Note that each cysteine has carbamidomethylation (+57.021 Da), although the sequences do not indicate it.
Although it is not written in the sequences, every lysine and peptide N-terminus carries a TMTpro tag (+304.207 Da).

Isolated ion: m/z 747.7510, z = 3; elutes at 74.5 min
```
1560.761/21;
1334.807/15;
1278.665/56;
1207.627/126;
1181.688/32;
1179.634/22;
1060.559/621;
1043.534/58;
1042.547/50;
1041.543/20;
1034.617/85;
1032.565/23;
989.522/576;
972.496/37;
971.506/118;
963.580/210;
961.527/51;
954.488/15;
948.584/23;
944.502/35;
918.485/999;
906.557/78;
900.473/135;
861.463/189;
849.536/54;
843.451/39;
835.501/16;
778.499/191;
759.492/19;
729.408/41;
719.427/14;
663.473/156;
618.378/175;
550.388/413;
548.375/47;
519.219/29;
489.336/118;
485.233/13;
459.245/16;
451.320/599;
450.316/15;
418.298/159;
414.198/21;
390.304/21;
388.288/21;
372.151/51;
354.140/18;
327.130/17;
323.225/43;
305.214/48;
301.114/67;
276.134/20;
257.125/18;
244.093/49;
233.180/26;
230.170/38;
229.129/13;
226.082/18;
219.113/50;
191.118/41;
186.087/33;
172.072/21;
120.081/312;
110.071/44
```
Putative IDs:
- IAEENGAAFAGGADLVK [confident]
Calculated monoisotopic mass: 2240.2298 Da; Mass error: +0.6 ppm; Share of listed intensity explained: 92%; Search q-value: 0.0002; Protein's organism: Rattus norvegicus
Ions assigned:
mz,ion
120.081,immonium F
172.072,NG internal
186.087,AGG internal
191.118,AF-CO internal
219.113,AF internal
226.082,EN-H2O internal
244.093,EN internal
257.125,AGGA internal
276.134,FAG internal
301.114,ENG internal
305.214,cleaved tag
372.151,ENGA internal
390.304,a1
418.298,b1
451.320,y1
489.336,b2
550.388,y2
618.378,b3
663.473,y3
729.408,b4-H2O
778.499,y4
843.451,b5-H2O
849.536,y5
861.463,b5
900.473,b6-H2O
906.557,y6
918.485,b6
961.527,a7
963.580,y7
971.506,b7-H2O
972.496,b7-NH3
989.522,b7
1032.565,a8
1034.617,y8
1042.547,b8-H2O
1043.534,b8-NH3
1060.559,b8
1179.634,a9
1181.688,y9
1207.627,b9
1278.665,b10
1560.761,b14-H2O

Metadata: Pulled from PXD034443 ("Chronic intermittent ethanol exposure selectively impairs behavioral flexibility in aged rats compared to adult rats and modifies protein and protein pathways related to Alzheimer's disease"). The sample material stems from Rattus norvegicus. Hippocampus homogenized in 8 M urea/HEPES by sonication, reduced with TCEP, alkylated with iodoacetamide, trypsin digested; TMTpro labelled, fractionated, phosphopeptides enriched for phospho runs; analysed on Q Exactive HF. Sample conditions: material: hippocampus; time: aged (70 weeks old at start); tmt mix: ethanol gavage and water gavage rats; fraction: 21. The sample was digested using trypsin. The instrument was Q Exactive HF.